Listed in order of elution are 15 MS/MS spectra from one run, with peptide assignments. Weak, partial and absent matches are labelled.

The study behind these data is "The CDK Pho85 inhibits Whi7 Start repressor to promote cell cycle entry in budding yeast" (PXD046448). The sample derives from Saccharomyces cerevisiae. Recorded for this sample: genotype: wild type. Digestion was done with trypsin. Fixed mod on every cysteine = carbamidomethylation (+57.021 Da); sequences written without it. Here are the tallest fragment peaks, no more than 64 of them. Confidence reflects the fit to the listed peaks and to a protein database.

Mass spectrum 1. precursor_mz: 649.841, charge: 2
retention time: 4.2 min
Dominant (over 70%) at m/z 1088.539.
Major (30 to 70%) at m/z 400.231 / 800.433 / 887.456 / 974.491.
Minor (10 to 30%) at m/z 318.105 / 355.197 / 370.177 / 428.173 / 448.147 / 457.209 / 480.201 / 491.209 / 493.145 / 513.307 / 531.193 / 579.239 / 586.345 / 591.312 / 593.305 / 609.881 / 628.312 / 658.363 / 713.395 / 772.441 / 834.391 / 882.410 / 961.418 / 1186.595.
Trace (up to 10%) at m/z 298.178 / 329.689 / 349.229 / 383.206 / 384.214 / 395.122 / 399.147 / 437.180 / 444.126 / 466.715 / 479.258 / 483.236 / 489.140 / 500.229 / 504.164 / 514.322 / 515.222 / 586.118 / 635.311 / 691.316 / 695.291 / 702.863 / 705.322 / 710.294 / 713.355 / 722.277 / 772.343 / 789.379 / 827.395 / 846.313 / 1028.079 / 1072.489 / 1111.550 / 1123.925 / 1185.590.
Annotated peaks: 400.231 (y3 +PQR) | 513.307 (y4 +I) | 713.395 (y6 +AE) | 800.433 (y7 +S) | 887.456 (y8 +S) | 974.491 (y9 +S) | 1088.539 (y10 +N) | 1185.590 (y11 +P) | 593.305 (y11(2+)) | 383.206 (y3-NH3) | 882.410 (b9-NH3) | 1186.595 (y11 13C)
Peptide call: IPNSSSAEIPQR (99%)
Mods: none | Chemical formula: C54H91N17O20 | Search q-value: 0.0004 | Taxon: Saccharomyces cerevisiae | Measured neutral mass: 1297.667 Da | Residues the ladder does not order: A7-E8, P10-R12

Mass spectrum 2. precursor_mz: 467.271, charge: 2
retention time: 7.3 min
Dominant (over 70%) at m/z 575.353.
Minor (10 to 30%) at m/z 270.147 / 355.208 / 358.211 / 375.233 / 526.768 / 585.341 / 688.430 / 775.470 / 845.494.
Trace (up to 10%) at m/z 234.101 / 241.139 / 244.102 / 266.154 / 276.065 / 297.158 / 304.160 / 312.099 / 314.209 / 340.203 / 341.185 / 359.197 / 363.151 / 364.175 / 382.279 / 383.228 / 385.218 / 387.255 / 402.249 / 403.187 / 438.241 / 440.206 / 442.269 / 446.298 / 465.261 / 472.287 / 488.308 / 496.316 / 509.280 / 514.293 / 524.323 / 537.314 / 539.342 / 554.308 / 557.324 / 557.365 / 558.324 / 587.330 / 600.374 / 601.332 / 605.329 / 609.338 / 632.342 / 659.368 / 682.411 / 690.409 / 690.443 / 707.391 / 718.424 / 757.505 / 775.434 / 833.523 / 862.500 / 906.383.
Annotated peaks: 375.233 (y3 +SLR) | 575.353 (y5 +SL) | 688.430 (y6 +I) | 775.470 (y7 +S) | 862.500 (y8 +S) | 359.197 (b4) | 358.211 (y3-NH3) | 558.324 (y5-NH3) | 341.185 (b4-H2O) | 314.209 (int. ISL)
Peptide call: ASSISLSLR (99%)
Mods: none | Chemical formula: C39H72N12O14 | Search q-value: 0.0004 | Taxon: Saccharomyces cerevisiae | Measured neutral mass: 932.527 Da | Residues the ladder does not order: S5-L6, S7-R9

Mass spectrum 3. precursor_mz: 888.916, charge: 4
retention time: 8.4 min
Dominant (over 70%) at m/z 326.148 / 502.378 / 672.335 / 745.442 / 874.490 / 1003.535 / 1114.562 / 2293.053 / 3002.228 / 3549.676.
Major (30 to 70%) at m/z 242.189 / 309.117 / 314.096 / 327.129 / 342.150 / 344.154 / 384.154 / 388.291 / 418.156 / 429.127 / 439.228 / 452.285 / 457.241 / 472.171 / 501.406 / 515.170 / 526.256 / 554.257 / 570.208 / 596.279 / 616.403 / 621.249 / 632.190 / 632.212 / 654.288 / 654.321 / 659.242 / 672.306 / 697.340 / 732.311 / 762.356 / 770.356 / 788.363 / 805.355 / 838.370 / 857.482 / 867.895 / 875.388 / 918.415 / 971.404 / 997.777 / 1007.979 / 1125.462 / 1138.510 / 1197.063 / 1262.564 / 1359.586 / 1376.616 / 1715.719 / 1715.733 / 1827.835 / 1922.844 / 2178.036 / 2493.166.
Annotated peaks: 388.291 (y3 +KLK) | 616.403 (y5 +DL) | 745.442 (y6 +E) | 874.490 (y7 +E) | 1003.535 (y8 +E) | 2178.036 (y17) | 2293.053 (y18 +D) | 2493.166 (y20 +TV) | 344.154 (b3 +QSQ) | 457.241 (b4 +L) | 672.335 (b6 +SQ) | 242.189 (y2-H2O) | 1114.562 (y9-H2O) | 1138.510 (y18-NH3(2+)) | 326.148 (b3-H2O) | 327.129 (b3-NH3) | 439.228 (b4-H2O) | 526.256 (b5-H2O) | 654.321 (b6-H2O) | 971.404 (b9-H2O) | 418.156 (int. SQDS)
Peptide call: QSQLSQDSDATVDERPYQNEEEEEEDLKLK (90%)
Mods: none | Chemical formula: C146H230N40O63 | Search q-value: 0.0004 | Taxon: Saccharomyces cerevisiae | Measured neutral mass: 3551.635 Da | Residues the ladder does not order: Q1-Q3, S5-Q6, D7-A10, T11-V12, E14-E22, D26-L27, K28-K30

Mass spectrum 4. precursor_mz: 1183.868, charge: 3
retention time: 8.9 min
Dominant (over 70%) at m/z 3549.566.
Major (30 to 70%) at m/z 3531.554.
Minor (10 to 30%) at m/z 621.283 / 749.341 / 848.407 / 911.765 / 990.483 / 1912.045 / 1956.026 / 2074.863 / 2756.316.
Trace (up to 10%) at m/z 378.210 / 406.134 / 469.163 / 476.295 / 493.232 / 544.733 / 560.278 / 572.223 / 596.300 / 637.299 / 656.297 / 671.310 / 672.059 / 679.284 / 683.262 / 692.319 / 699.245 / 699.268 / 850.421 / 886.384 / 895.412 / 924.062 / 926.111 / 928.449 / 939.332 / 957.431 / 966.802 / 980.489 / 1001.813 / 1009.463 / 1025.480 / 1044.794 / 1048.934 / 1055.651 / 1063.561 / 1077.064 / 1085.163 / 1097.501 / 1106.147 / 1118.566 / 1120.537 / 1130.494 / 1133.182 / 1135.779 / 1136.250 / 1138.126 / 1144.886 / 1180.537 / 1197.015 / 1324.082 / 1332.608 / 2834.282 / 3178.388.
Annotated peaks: 493.232 (y5) | 621.283 (y6 +Q) | 749.341 (y7 +Q) | 848.407 (y8 +V) | 990.483 (y10 +AA) | 560.278 (y11(2+) +E) | 1197.015 (y22(2+)) | 1332.608 (y25(2+) +DGV) | 2834.282 (y27 +GL) | 3178.388 (y30 +NTE) | 886.384 (b9) | 2074.863 (b20) | 1324.082 (y25-NH3(2+)) | 469.163 (b5-NH3) | 699.268 (b7-NH3) | 3549.566 (precursor)
Peptide call: GGEQNTEGLDGVEEKADTEDIDQEAAVQQDSGSK (90%)
Mods: none | Chemical formula: C141H225N41O66 | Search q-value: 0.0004 | Taxon: Saccharomyces cerevisiae | Measured neutral mass: 3548.582 Da | Residues the ladder does not order: G1-Q4, N5-E7, G8-L9, D10-V12, E13-D20, I21-Q23, D30-K34

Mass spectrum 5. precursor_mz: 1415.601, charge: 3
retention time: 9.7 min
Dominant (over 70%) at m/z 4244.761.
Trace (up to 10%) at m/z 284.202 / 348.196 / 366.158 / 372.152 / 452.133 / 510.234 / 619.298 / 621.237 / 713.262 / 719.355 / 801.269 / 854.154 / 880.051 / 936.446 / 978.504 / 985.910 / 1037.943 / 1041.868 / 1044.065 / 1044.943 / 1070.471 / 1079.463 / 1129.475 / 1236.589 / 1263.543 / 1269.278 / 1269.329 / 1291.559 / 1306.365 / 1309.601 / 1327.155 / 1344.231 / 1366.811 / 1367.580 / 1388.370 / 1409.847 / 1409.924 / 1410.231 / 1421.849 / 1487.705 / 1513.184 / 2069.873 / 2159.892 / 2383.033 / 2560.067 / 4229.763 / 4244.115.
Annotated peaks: 719.355 (y6) | 1079.463 (y20(2+)) | 2383.033 (y22 +PQ) | 372.152 (b4-H2O) | 2069.873 (b20-H2O) | 1129.475 (b22-H2O(2+)) | 1409.924 (precursor-NH3(3+)) | 4244.761 (precursor)
Peptide call: SQSSDDSDATVEEHISSSPQSTGLDGDTTTMDEDEELNSK (60%); anything else (40%)
Measured neutral mass: 4243.781 Da

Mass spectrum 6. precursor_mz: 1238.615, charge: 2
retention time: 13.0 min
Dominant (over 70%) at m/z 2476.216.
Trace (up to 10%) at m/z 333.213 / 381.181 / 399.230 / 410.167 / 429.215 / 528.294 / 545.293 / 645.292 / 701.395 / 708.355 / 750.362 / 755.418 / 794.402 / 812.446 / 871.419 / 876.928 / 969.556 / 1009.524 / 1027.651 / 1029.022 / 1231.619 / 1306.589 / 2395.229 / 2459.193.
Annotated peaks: 399.230 (b3 +RLE) | 755.418 (b6 +WVA) | 2476.216 (precursor)
Peptide call: RLEWVAYISNGGGSTYYPDTVK (50%); PM[+15.9949]ALVASHERTMASLKEFGDNR (10%); anything else (40%)
Measured neutral mass: 2475.215 Da

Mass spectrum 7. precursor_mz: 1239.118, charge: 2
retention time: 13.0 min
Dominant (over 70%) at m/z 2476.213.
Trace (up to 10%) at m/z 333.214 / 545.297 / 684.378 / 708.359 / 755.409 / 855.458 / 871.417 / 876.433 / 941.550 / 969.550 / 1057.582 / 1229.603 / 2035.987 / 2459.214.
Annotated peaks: 333.214 (y3 +SVK) | 545.297 (y5 +PD) | 708.359 (y6 +Y) | 871.417 (y7 +Y) | 684.378 (b5) | 755.409 (b6 +A) | 876.433 (b16-H2O(2+))
Peptide call: RLEWVASISGGVSYTYYPDSVK (90%)
Mods: none | Chemical formula: C114H169N27O35 | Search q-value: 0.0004 | Measured neutral mass: 2476.221 Da | Residues the ladder does not order: R1-V5, S7-T15, P18-D19, S20-K22

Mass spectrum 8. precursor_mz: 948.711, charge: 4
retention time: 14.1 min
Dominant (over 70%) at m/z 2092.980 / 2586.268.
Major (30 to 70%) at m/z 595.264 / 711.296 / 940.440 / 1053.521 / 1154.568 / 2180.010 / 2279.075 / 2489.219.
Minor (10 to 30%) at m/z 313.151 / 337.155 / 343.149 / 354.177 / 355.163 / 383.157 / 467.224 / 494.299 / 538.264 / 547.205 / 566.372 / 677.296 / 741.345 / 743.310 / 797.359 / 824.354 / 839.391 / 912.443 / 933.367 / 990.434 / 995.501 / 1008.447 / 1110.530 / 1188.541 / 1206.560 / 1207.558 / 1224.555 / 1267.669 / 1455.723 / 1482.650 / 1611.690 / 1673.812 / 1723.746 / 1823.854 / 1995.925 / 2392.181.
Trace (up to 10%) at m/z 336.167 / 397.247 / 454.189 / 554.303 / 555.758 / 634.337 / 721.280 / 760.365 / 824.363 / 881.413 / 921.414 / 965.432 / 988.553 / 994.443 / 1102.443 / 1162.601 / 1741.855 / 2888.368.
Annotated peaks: 538.264 (y4) | 995.501 (y8) | 1110.530 (y9 +D) | 555.758 (y9(2+)) | 1224.555 (y10 +N) | 1482.650 (y12 +EE) | 1611.690 (y13 +E) | 1823.854 (y15 +VI) | 1995.925 (y17 +TA) | 2092.980 (y18 +P) | 2180.010 (y19 +S) | 2279.075 (y20 +V) | 760.365 (y20(3+)) | 2392.181 (y21 +L) | 2489.219 (y22 +P) | 2586.268 (y23 +P) | 677.296 (b6) | 824.363 (b7 +F) | 921.414 (b8 +P) | 1008.447 (b9 +S) | 1206.560 (b11 +PT) | 313.151 (b3-NH3) | 990.434 (b9-H2O) | 1188.541 (b11-H2O) | 595.264 (b11-NH3(2+)) | 397.247 (int. PLVS) | 494.299 (int. PPLVS) | 1207.558 (b11 13C)
Peptide call: SKNAEM[+15.9949]FPSPTPPLVSPTAVIEEENDDSVREFSR (99%)
Mods: oxidation on M6 | Chemical formula: C163H255N43O59S | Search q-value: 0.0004 | Taxon: Saccharomyces cerevisiae | Measured neutral mass: 3790.815 Da | Residues the ladder does not order: S1-M6, P10-T11, T18-A19, V20-I21, D27-R30, E31-R34

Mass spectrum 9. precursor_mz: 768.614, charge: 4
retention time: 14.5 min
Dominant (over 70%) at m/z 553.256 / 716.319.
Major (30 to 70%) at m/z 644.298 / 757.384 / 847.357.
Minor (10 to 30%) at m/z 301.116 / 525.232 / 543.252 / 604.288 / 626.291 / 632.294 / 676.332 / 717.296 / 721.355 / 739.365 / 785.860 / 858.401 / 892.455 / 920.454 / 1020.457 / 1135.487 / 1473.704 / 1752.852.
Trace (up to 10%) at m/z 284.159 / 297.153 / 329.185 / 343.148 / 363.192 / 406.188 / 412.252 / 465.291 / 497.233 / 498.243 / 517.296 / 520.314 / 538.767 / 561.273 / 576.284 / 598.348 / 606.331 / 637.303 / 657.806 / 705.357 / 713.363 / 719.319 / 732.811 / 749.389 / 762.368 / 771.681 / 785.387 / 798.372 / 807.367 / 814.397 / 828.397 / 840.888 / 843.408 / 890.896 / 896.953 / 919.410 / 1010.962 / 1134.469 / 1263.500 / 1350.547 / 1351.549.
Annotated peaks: 406.188 (y3 +CAR) | 301.116 (b3 +DNA) | 543.252 (b5 +KN) | 644.298 (b6 +T) | 757.384 (b7 +L) | 920.454 (b8 +Y) | 1010.962 (y17-H2O(2+)) | 525.232 (b5-H2O) | 626.291 (b6-H2O) | 739.365 (b7-H2O) | 896.953 (b16-H2O(2+)) | 892.455 (a8) | 329.185 (int. NTL)
Peptide call: DNAKNTLYLQM[+15.9949]SSLKSEDTALYYCAR (60%); anything else (40%)
Measured neutral mass: 3070.427 Da

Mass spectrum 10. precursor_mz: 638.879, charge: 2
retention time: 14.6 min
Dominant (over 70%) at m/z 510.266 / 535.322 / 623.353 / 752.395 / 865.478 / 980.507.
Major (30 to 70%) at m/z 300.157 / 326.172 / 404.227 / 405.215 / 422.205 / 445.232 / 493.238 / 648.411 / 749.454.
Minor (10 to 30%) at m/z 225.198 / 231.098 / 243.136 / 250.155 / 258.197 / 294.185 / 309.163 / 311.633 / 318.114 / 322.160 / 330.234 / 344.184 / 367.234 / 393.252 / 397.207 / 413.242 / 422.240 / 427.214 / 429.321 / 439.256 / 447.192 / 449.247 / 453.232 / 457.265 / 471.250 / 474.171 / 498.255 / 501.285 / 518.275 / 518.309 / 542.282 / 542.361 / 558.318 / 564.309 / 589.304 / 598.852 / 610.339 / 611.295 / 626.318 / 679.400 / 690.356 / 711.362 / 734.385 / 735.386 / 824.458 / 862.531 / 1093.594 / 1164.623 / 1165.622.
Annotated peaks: 294.185 (y2 +FK) | 422.240 (y3 +Q) | 535.322 (y4 +L) | 648.411 (y5 +I) | 749.454 (y6 +T) | 862.531 (y7 +L) | 404.227 (y3-H2O) | 405.215 (y3-NH3) | 397.207 (b4-H2O)
Peptide call: LATELTILQFK (99%)
Mods: none | Chemical formula: C60H101N13O17 | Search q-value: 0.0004 | Taxon: Saccharomyces cerevisiae | Measured neutral mass: 1275.743 Da | Residues the ladder does not order: L1-E4, F10-K11
Looks chimeric with: LALDLEIATYR (2+), giving 413.242 (b4) | 510.266 (y4) | 623.353 (y5) | 752.395 (y6) | 865.478 (y7) | 980.507 (y8) | 1093.594 (y9) | 1164.623 (y10)

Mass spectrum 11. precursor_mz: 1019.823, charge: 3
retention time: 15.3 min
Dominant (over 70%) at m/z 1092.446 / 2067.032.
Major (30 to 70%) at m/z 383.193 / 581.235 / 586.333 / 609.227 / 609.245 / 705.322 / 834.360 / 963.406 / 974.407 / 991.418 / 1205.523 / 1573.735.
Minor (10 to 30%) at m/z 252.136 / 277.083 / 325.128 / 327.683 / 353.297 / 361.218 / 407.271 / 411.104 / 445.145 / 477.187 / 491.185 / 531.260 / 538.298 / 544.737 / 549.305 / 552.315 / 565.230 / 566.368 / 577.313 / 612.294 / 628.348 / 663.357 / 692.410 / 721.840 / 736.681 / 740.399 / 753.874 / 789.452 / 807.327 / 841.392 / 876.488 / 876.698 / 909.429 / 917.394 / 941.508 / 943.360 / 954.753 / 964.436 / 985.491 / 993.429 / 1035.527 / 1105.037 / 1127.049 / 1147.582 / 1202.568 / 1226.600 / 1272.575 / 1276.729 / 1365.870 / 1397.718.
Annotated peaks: 361.218 (y3 +SVR) | 705.322 (y6 +NDD) | 834.360 (y7 +E) | 963.406 (y8 +E) | 1092.446 (y9 +E) | 1205.523 (y10 +I) | 1573.735 (y14) | 985.491 (y18(2+)) | 2067.032 (y19 +P) | 609.227 (b5) | 991.418 (b9) | 445.145 (b4-NH3) | 974.407 (b9-NH3) | 383.193 (int. PSPT)
Peptide call: NAEM[+15.9949]FPSPTPPLVSPTAVIEEENDDSVR (90%)
Mods: oxidation on M4 | Chemical formula: C131H205N33O49S | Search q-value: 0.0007 | Taxon: Saccharomyces cerevisiae | Measured neutral mass: 3056.447 Da | Residues the ladder does not order: N1-F5, P6-T9, P11-S14, P15-V18, N23-D25, S26-R28

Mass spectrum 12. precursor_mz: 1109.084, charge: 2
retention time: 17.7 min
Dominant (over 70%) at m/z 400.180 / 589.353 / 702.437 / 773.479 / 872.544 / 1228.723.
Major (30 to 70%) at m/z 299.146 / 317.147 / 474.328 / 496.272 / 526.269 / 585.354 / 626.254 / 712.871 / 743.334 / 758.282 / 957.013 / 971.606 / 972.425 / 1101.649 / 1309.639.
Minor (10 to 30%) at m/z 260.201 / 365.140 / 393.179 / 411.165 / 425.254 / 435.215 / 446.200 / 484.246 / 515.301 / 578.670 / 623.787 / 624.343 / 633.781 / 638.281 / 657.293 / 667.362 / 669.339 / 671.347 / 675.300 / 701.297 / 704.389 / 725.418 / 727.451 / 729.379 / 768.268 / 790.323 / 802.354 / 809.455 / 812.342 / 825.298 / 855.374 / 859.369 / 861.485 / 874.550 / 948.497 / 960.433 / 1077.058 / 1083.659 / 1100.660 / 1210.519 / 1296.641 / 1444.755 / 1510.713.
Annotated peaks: 260.201 (y2 +LK) | 474.328 (y4 +TL) | 589.353 (y5 +D) | 702.437 (y6 +I) | 773.479 (y7 +A) | 872.544 (y8 +V) | 971.606 (y9 +V) | 1100.660 (y10 +E) | 1228.723 (y11 +Q) | 317.147 (b3 +TQS) | 675.300 (b6 +TQE) | 400.180 (b4-H2O) | 657.293 (b6-H2O) | 972.425 (b9-NH3)
Peptide call: TQSTQENSLQEVVAIDTLLK (99%)
Mods: none | Chemical formula: C94H161N25O36 | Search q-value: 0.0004 | Taxon: Saccharomyces cerevisiae | Measured neutral mass: 2216.153 Da | Residues the ladder does not order: T1-S3, T4-E6, N7-L9, T17-L18, L19-K20

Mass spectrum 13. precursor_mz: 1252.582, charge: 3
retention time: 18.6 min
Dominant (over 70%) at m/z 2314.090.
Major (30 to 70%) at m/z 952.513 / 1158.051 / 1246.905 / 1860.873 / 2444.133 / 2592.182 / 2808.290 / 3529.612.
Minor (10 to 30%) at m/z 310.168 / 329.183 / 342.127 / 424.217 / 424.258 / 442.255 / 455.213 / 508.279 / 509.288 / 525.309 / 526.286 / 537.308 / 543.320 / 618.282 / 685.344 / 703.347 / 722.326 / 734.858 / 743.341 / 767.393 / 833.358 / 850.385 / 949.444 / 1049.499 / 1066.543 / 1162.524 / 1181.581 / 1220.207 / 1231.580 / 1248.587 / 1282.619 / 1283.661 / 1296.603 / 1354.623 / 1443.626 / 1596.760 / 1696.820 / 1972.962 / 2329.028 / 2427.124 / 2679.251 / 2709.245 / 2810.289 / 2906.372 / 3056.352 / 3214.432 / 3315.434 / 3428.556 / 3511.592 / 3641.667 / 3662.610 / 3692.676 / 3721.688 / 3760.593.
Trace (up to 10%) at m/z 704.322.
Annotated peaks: 424.217 (y3 +NYK) | 537.308 (y4 +L) | 767.393 (y6 +TE) | 952.513 (y8 +GK) | 1066.543 (y9 +N) | 1596.760 (y13) | 2444.133 (y20) | 2906.372 (y24) | 329.183 (b3 +QVT) | 543.320 (b5 +LT) | 703.347 (b6 +C) | 850.385 (b7 +M[+15.9949]) | 949.444 (b8 +V) | 1443.626 (b12) | 2427.124 (y20-NH3) | 3511.592 (y29-NH3) | 424.258 (b4-H2O) | 525.309 (b5-H2O) | 526.286 (b5-NH3) | 685.344 (b6-H2O) | 833.358 (b7-NH3) | 1248.587 (b11-CH4SO) | 3315.434 (b28-NH3) | 3428.556 (b29-H2O) | 1246.905 (precursor-NH3(3+)) | 455.213 (int. PEDI) | 618.282 (int. PEDIY)
Peptide call: QVTLTCM[+15.9949]VTDFMPEDIYVEWTNNGKTELNYK (90%)
Mods: oxidation on M7 | Chemical formula: C165H251N39O55S3 | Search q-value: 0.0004 | Measured neutral mass: 3754.724 Da | Residues the ladder does not order: Q1-T3, L4-T5, T9-F11, P13-V18, E19-N22, G24-K25, T26-E27, N29-K31

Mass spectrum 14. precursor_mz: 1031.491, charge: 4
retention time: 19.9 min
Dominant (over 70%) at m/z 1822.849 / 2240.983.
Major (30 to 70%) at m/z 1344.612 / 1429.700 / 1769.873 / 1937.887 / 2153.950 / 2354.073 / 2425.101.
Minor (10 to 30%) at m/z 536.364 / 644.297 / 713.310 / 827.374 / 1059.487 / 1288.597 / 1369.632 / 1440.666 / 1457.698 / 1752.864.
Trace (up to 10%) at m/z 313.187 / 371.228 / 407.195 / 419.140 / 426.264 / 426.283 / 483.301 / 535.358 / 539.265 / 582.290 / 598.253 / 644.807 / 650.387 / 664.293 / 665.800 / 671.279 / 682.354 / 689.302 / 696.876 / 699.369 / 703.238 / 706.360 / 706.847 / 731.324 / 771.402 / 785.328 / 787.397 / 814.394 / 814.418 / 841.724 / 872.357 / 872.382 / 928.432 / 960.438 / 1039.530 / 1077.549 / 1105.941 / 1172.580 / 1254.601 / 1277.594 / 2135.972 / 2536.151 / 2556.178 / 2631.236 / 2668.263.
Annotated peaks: 535.358 (y4) | 650.387 (y5 +D) | 1254.601 (y10) | 1369.632 (y11 +D) | 1822.849 (y15) | 1937.887 (y16 +D) | 2153.950 (y18 +SE) | 2240.983 (y19 +S) | 2354.073 (y20 +I) | 2425.101 (y21 +A) | 699.369 (b6) | 814.394 (b7 +D) | 928.432 (b8 +N) | 1059.487 (b9 +M) | 644.297 (b11(2+) +LD) | 1344.612 (b12 +G) | 1457.698 (b13 +L) | 1769.873 (b16 +LQA) | 960.438 (y16-H2O(2+)) | 2536.151 (y22-NH3) | 582.290 (b5-H2O) | 664.293 (b12-NH3(2+)) | 1440.666 (b13-NH3) | 1752.864 (b16-NH3) | 1429.700 (a13) | 313.187 (int. LQA) | 419.140 (int. SSED)
Peptide call: IDENKVDNMLDGLLQAISSEDPQDIDTDEMQDFLKK (99%)
Mods: none | Chemical formula: C174H280N44O67S2 | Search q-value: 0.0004 | Taxon: Saccharomyces cerevisiae | Measured neutral mass: 4121.935 Da | Residues the ladder does not order: I1-V6, L10-D11, L14-Q15, S19-E20, P22-I25, T27-Q31, F33-K36

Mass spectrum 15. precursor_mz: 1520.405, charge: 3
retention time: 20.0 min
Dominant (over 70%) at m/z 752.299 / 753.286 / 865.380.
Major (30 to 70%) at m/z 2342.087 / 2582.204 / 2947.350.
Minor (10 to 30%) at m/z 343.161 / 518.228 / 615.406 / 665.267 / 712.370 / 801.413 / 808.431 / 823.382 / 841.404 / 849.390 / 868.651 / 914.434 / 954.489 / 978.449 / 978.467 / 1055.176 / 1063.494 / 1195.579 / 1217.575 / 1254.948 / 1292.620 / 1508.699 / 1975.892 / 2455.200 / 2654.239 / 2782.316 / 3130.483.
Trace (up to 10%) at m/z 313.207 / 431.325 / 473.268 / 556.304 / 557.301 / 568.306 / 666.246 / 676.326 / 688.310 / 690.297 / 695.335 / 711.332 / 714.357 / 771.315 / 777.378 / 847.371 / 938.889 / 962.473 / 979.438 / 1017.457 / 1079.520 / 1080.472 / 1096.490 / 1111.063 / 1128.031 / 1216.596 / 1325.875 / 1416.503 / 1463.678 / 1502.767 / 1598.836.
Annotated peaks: 518.228 (y4) | 665.267 (y5 +M[+15.9949]) | 752.299 (y6 +S) | 865.380 (y7 +L) | 978.467 (y8 +I) | 1292.620 (y11 +TNV) | 711.332 (y12(2+) +E) | 1508.699 (y13 +S) | 1063.494 (y18(2+)) | 2654.239 (y23) | 2782.316 (y24 +Q) | 343.161 (b3 +LDN) | 841.404 (b7) | 954.489 (b8 +I) | 847.371 (y7-H2O) | 695.335 (b6-NH3)
Peptide call: LDNLQQEIDFLTALYQAELSQM[+15.9949]QTQISETNVILSM[+15.9949]DNNR (90%)
Mods: oxidation on M22 and oxidation on M35 | Chemical formula: C193H312N52O71S2 | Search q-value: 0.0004 | Taxon: Homo sapiens | Measured neutral mass: 4558.193 Da | Residues the ladder does not order: L1-N3, L4-E7, D9-Y15, A17-Q21, M22-I26, T29-V31, D36-R39